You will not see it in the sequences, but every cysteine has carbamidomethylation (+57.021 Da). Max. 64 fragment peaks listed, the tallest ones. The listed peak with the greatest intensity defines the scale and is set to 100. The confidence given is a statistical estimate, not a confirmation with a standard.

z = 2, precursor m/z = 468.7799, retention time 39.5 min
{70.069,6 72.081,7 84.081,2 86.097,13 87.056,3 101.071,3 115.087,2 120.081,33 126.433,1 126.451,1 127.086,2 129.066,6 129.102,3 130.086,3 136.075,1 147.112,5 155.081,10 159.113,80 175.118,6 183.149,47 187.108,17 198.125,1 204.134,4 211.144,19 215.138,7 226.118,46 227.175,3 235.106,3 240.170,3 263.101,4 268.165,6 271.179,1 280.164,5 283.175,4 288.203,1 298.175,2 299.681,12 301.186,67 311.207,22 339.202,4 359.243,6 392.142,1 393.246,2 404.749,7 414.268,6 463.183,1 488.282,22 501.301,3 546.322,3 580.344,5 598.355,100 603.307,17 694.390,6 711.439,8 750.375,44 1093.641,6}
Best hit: AGPLPSLPGK [0.99]
Mods: none | Elemental formula: C43H73N11O12 | Theoretical neutral mass: 935.5440 Da | Mass error: +1.3 ppm | Matched intensity: 61% | Cleavages seen: 8 of 9 | From protein: DUF974 domain-containing protein (SMACR_12072, A0A8S8ZMU1) | Protein positions: 280-289 | Organism: Sordaria macrospora | Precursor neutral mass: 935.545 Da | Residues whose order the peaks leave open: A1-G2
Labelled peaks: y1 +K (147.112), y2 +G (204.134), y3 +P (301.186), y4 +L (414.268), y5 +S (501.301), y6 +P (598.355), y6^2+ (299.681), y7 +L (711.439), y8^2+ +P (404.749), b2 +AG (129.066), b3 +P (226.118), b4 +L (339.202), y1-H2O (129.102), y1-NH3 (130.086), y2-NH3 (187.108), y3-H2O (283.175), y6-H2O (580.344), a2 (101.071), a3 (198.125), a4 (311.207), internal GP-CO (127.086), internal GP (155.081), internal PL-CO (183.149), internal PL (211.144), internal GPL (268.165), internal LPS-H2O (280.164), internal LPS (298.175), Imm-K-NH3 (84.081), Imm-L/I (86.097)

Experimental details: The sample is from Sordaria macrospora. The enzyme used for digestion was trypsin.